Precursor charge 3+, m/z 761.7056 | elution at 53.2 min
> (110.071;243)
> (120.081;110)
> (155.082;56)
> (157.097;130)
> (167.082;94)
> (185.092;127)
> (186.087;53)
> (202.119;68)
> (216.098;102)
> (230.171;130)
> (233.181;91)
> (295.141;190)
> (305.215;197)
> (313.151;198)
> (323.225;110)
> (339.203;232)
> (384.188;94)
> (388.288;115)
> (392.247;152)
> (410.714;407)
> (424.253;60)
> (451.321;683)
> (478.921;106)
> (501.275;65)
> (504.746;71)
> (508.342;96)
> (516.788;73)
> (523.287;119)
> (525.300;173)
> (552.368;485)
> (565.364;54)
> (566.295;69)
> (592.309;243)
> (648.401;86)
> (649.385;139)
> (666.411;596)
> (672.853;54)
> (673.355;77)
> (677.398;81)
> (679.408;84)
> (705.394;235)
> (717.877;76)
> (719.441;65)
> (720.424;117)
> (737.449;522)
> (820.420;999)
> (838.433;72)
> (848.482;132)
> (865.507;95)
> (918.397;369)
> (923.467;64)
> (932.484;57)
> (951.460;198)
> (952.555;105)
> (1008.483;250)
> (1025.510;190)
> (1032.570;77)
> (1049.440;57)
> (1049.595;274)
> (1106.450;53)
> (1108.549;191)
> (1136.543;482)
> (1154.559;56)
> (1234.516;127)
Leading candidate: [TMTpro]-SMS[Phospho]LDMGQPSQANTK[TMTpro] [very strong, 99%]
Theoretical neutral mass: 2282.0933 Da
Mass error: +0.7 ppm
Source protein: Neurofibromin (NF1, P21359)
Position in protein: 2521-2535
Labelled peaks: 157.097 PS-28 internal; 167.082 PS-18 internal; 185.092 PS internal; 186.087 GQ internal; 216.098 SQ internal; 295.141 QPS-18 internal; 305.215 whole tag; 313.151 QPS internal; 384.188 PSQA internal; 392.247 b1; 424.253 y5-18^2; 451.321 y1; 516.788 y7-17^2; 523.287 b2; 525.300 y7^2; 552.368 y2; 592.309 b3-98; 648.401 y3-18; 649.385 y3-17; 666.411 y3; 705.394 b4-98; 719.441 y4-18; 720.424 y4-17; 737.449 y4; 820.420 b5-98; 848.482 y5-17; 865.507 y5; 918.397 b5; 951.460 b6-98; 1008.483 b7-98; 1032.570 y7-17; 1049.440 b6; 1049.595 y7; 1106.450 b7; 1136.543 b8-98; 1234.516 b8

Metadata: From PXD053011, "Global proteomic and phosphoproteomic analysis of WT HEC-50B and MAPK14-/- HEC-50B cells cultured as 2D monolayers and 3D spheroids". Species sampled: Homo sapiens. CSK lysis, reduction/alkylation, LysC/trypsin digestion, TMTpro 16plex labelling, pooling, high pH reversed-phase fractionation, Fe-NTA phosphopeptide enrichment; nanoLC on Aurora C18, 100 min gradient, Orbitrap Exploris 480 turboTMTpro, HCD. The sample: strain: HEC-50B; material: cells; time: 12 days culture; extract: phosphopeptides (Fe-NTA enrichment); mixed conditions: wild type and MAPK14 knockout, 2D monolayer and 3D spheroid; fraction: 3. Digestion: trypsin. MS2 spectra: HCD, acquired on Orbitrap Exploris 480.